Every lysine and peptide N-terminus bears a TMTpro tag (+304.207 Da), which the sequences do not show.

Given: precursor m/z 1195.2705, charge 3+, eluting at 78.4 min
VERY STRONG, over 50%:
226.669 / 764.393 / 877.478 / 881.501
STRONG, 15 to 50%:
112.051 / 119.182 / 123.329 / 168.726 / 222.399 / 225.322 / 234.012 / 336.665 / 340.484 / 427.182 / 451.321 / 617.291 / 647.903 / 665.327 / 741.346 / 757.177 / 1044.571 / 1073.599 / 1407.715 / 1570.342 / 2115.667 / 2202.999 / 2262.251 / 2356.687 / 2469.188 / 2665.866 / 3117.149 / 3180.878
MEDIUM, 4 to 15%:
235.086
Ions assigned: {"451.321": "y1 +K", "881.501": "y5", "1044.571": "y6 +Y", "665.327": "b3 +DNM", "764.393": "b4 +V", "877.478": "b5 +I", "1073.599": "b7 +PV", "427.182": "internal PEAE"}
Suggested sequence: DNMVIPVPEAESNIAYYESIYPGEFK, fairly confident, 90%
Chemical formula: C152[13C]14H249N31[15N]4O50S
Calculated monoisotopic mass: 3582.8089 Da
Mass error: -5.4 ppm
Matched intensity: 41%
Cleavages seen: 7 of 25
Observed mass: 3582.790 Da
Residues the ladder does not order: D1-M3, P6-V7, P8-I20, P22-F25

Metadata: The origin of the sample is Homo sapiens. Experimental condition: strain: LNCaP; material: nuclear lysate. Digested with trypsin. The measurements used Orbitrap Exploris 480 as the mass spectrometer and HCD for fragmentation.